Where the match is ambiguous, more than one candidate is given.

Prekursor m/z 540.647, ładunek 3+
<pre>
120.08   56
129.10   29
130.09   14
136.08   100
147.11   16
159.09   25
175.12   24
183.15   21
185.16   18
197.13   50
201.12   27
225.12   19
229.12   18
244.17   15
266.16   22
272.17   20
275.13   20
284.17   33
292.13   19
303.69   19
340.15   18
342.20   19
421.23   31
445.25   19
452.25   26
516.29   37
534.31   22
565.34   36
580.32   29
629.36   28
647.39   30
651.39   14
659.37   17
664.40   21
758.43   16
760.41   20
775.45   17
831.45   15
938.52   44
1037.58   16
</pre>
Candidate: QLDLLVYQILHHK
Confidence: firm
Modified residues: none | Formula: C76H122N20O19 | Monoisotopic mass: 1618.9195 Da | Bond coverage: 8 of 12 | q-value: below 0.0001 | Taxon: Streptococcus mutans | Observed mass: 1618.919 Da
Labelled peaks:
- y1-H2O+, 129.10
- y1-NH3+, 130.09
- imm. Y, 136.08
- y1+, 147.11
- internal-LD-CO, 201.12
- b2-NH3+, 225.12
- internal-LD, 229.12
- y2-H2O+, 266.16
- internal-HH, 275.13
- y2+, 284.17
- internal-YQ, 292.13
- b3-NH3+, 340.15
- internal-LDL, 342.20
- y3+, 421.23
- b4-H2O+, 452.25
- y4+, 534.31
- b5-H2O+, 565.34
- y5+, 647.39
- b6-H2O+, 664.40
- y6-NH3+, 758.43
- y6+, 775.45
- y7+, 938.52
- y8+, 1037.58

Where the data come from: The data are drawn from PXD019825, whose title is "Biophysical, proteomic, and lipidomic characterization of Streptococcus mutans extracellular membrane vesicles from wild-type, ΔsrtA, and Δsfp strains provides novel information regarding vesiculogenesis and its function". The sample under study is from Streptococcus mutans serotype C. Sample conditions: material: cytoplasmic membrane; medium: Terleckyj defined medium; genotype: wild type. Proteins were subjected to digestion with trypsin. Instrument used: Q Exactive HF.